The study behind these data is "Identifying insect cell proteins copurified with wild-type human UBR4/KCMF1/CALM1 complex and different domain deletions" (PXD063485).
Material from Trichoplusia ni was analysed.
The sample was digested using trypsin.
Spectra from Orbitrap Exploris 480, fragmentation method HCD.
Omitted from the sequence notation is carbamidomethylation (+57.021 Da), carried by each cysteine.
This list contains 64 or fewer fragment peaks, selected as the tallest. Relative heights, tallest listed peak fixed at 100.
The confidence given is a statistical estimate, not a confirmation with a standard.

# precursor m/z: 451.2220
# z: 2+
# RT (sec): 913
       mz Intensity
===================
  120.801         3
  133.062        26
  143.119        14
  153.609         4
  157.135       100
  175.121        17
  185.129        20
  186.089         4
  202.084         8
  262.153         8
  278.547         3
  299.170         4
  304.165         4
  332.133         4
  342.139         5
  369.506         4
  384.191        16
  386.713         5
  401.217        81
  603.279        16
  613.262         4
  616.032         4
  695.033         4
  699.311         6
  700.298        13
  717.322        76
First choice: AINSDPER (confidence 0.99)
Molecular formula: C36H60N12O15 | Calculated monoisotopic mass: 900.4301 Da | Mass error: -0.7 ppm | Intensity explained: 80% | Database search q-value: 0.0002 | Species: Trichoplusia ni | Precursor neutral mass: 900.429 Da | Order taken from the database: A1-I2, S4-D5
Peak identities: y1 175.121, y2 304.165, y3 401.217, y5 603.279, y6 717.322, b2 185.129, b3 299.170, y3-NH3 384.191, y6-H2O 699.311, y6-NH3 700.298, a2 157.135, internal NS 202.084